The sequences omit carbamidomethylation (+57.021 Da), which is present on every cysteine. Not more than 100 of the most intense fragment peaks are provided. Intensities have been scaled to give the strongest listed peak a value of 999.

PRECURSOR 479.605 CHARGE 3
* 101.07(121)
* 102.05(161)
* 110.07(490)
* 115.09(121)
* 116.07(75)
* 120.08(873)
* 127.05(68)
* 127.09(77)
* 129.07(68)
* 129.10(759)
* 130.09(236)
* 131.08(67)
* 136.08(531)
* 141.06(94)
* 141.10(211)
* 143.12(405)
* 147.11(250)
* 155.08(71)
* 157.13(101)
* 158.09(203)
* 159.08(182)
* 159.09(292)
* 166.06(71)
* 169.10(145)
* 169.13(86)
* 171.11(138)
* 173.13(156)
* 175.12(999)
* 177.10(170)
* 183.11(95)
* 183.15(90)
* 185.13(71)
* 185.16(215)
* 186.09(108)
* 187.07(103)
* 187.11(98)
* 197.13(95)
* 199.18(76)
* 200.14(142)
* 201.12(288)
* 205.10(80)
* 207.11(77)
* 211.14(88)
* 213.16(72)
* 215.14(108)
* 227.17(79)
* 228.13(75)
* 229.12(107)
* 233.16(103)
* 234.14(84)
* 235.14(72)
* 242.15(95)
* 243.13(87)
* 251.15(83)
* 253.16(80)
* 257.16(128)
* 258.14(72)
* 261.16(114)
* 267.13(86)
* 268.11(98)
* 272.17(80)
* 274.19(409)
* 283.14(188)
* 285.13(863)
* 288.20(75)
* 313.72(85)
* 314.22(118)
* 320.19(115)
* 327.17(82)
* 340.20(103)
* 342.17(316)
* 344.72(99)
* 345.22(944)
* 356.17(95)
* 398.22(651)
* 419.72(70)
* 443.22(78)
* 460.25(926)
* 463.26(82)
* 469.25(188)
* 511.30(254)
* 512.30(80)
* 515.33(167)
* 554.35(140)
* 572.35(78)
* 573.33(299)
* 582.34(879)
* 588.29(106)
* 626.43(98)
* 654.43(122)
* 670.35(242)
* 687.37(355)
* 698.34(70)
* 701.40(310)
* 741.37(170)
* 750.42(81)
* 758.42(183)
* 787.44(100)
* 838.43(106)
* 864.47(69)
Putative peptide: FHIIAPANLDAVR
Reliability: 99%
Modifications: none; Elemental formula: C66H105N19O17; Calculated monoisotopic mass: 1435.7936 Da; Matched intensity: 59%; Bond coverage: 11 of 12; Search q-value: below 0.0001; From protein: Uncharacterized protein (PHATR_46834, B5Y3X3); Protein positions: 380-392; Species: Phaeodactylum tricornutum
Fragment assignments:
110.07  imm H
120.08  imm F
141.10  internal AP-CO
143.12  internal AV-CO
157.13  internal IA-CO
158.09  y1-NH3+
159.08  internal DA-CO
169.10  internal AP
171.11  internal AV
175.12  y1+
185.13  internal IA
186.09  internal AN
187.07  internal DA
199.18  internal II-CO
200.14  internal NL-CO
201.12  internal LD-CO
227.17  internal II
228.13  internal NL
229.12  internal LD
251.15  internal HI
257.16  y2-NH3+
274.19  y2+
283.14  internal PAN
285.13  b2+
340.20  b6++
345.22  y3+
398.22  b3+
419.72  y8-NH3++
443.22  y4-NH3+
460.25  y4+
511.30  b4+
573.33  y5+
582.34  b5+
670.35  y6-NH3+
687.37  y6+
750.42  b7+
758.42  y7+
838.43  y8-NH3+
864.47  b8+

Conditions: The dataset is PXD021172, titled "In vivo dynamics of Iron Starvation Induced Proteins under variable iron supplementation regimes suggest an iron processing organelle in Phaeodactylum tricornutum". The sample derives from Phaeodactylum tricornutum. Recorded for this sample: material: cells. The sample was digested using trypsin. Run on Q Exactive Plus.